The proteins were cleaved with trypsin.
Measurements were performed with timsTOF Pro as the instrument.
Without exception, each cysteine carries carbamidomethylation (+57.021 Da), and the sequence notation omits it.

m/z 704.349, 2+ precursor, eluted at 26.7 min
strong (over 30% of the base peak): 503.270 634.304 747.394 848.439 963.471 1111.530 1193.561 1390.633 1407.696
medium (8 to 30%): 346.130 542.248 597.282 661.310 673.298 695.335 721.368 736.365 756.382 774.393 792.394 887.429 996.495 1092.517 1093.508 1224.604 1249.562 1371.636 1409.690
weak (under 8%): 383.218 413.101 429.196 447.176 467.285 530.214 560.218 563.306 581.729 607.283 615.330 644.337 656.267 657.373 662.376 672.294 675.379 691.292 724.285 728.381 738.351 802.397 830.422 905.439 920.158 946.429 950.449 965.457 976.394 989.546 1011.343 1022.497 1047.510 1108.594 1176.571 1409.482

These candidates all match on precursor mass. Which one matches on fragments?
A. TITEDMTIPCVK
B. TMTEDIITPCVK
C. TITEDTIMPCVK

The answer is C. Looking at matched b and y ions, we get 8 for A, 3 for B and 11 for C.

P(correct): 99%
Fragment matches: 503.270 (y4+), 634.304 (y5+), 747.394 (y6+), 848.439 (y7+), 963.471 (y8+), 1092.517 (y9+), 1193.561 (y10+), 597.282 (y10++), 661.310 (b6+), 774.393 (b7+), 905.439 (b8+), 830.422 (y7-H2O+), 946.429 (y8-NH3+), 542.248 (b5-H2O+), 756.382 (b7-H2O+), 887.429 (b8-H2O+), 695.335 (p-H2O++), 1407.696 (p+), 447.176 (int. TEDT)